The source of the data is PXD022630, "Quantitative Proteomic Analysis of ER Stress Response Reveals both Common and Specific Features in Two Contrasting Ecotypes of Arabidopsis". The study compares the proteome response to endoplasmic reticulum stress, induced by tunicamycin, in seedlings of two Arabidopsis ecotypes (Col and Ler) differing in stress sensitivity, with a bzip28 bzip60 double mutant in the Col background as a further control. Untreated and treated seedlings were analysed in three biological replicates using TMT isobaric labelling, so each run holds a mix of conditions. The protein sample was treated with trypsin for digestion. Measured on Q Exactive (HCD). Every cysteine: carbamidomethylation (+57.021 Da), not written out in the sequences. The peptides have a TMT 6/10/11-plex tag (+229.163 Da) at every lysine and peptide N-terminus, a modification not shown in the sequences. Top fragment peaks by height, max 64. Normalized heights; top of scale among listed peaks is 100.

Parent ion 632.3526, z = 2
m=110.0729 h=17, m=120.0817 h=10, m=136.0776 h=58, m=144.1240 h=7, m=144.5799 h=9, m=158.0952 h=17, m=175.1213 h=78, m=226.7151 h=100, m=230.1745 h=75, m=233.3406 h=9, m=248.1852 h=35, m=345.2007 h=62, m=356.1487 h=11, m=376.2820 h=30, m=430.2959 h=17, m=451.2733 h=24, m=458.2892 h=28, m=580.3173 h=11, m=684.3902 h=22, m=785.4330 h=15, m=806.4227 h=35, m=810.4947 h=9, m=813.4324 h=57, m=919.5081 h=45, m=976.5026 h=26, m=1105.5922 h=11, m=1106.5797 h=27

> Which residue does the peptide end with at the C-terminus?
R = arginine.

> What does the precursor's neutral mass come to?
Taking the proton mass 1.00728 off the m/z and then multiplying by 2 gives 1262.691 Da.

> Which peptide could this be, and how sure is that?
DLPEEYLR
Confidence: high, 99%

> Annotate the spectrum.
y1 175.1213; y3 451.2733; y4 580.3173; y6 806.4227; y7 919.5081; b1 345.2007; b2 458.2892; b4 684.3902; b5 813.4324; b6 976.5026; y1-NH3 158.0952; a2 430.2959; a5 785.4330; internal PEE 356.1487; imm Y 136.0776; tag ion 230.1745

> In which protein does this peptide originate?
Brefeldin A-inhibited guanine nucleotide-exchange protein 3 (BIG3, Q9LPC5), residues 772 to 779 (shared; other genes: 2).